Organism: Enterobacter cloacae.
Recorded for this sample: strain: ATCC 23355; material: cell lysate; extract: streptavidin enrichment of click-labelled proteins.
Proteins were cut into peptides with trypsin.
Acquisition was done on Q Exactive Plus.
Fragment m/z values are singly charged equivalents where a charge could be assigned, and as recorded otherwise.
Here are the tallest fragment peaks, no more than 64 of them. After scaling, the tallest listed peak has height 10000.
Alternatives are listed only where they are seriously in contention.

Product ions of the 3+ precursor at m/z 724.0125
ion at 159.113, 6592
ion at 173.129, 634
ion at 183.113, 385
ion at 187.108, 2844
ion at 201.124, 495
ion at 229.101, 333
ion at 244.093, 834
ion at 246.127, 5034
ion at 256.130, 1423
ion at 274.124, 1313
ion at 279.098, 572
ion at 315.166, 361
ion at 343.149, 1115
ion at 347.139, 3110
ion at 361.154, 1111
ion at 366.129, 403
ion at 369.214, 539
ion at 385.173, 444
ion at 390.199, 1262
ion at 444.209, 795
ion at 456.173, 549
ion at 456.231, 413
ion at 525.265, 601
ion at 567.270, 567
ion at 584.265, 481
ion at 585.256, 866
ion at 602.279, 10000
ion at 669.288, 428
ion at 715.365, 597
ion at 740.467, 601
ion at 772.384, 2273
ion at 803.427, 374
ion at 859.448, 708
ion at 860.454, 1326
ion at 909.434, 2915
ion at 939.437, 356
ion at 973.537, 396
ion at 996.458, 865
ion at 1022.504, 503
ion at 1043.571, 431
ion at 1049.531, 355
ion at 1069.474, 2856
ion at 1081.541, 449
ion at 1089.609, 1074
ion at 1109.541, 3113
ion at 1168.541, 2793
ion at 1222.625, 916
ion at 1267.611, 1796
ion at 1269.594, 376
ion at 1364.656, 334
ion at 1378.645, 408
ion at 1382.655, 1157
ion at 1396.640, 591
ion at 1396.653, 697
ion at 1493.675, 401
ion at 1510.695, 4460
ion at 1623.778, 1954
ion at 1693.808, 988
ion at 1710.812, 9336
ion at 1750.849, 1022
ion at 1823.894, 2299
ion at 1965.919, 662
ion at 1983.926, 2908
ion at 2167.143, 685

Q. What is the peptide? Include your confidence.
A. SVC[Carbamidomethyl]ISINEVVC[Carbamidomethyl]HGIPDNEK
Reliability: 99%
Alternative assignments: -

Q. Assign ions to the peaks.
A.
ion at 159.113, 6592 a2
ion at 173.129, 634 int(IS-CO)
ion at 183.113, 385 int(IS-H2O)
ion at 187.108, 2844 b2
ion at 201.124, 495 int(IS)
ion at 229.101, 333 ?
ion at 244.093, 834 int(NE)
ion at 246.127, 5034 int(C[Carbamidomethyl]I-CO)
ion at 256.130, 1423 ?
ion at 274.124, 1313 int(C[Carbamidomethyl]I)
ion at 279.098, 572 ?
ion at 315.166, 361 int(SIN)
ion at 343.149, 1115 ?
ion at 347.139, 3110 b3
ion at 361.154, 1111 int(C[Carbamidomethyl]IS)
ion at 366.129, 403 ?
ion at 369.214, 539 ?
ion at 385.173, 444 ?
ion at 390.199, 1262 y3
ion at 444.209, 795 int(SINE)
ion at 456.173, 549 int(PDNE)
ion at 456.231, 413 ?
ion at 525.265, 601 ?
ion at 567.270, 567 ?
ion at 584.265, 481 y5-H2O
ion at 585.256, 866 y5-NH3
ion at 602.279, 10000 y5
ion at 669.288, 428 ?
ion at 715.365, 597 y6
ion at 740.467, 601 ?
ion at 772.384, 2273 y7
ion at 803.427, 374 ?
ion at 859.448, 708 ?
ion at 860.454, 1326 ?
ion at 909.434, 2915 y8
ion at 939.437, 356 b17-NH3²⁺
ion at 973.537, 396 ?
ion at 996.458, 865 ?
ion at 1022.504, 503 ?
ion at 1043.571, 431 ?
ion at 1049.531, 355 ?
ion at 1069.474, 2856 y9
ion at 1081.541, 449 ?
ion at 1089.609, 1074 ?
ion at 1109.541, 3113 ?
ion at 1168.541, 2793 y10
ion at 1222.625, 916 ?
ion at 1267.611, 1796 y11
ion at 1269.594, 376 ?
ion at 1364.656, 334 ?
ion at 1378.645, 408 y12-H2O
ion at 1382.655, 1157 ?
ion at 1396.640, 591 ?
ion at 1396.653, 697 y12
ion at 1493.675, 401 y13-NH3
ion at 1510.695, 4460 y13
ion at 1623.778, 1954 y14
ion at 1693.808, 988 ?
ion at 1710.812, 9336 y15
ion at 1750.849, 1022 ?
ion at 1823.894, 2299 y16
ion at 1965.919, 662 y17-H2O
ion at 1983.926, 2908 y17
ion at 2167.143, 685 ?

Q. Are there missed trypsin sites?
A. None were missed.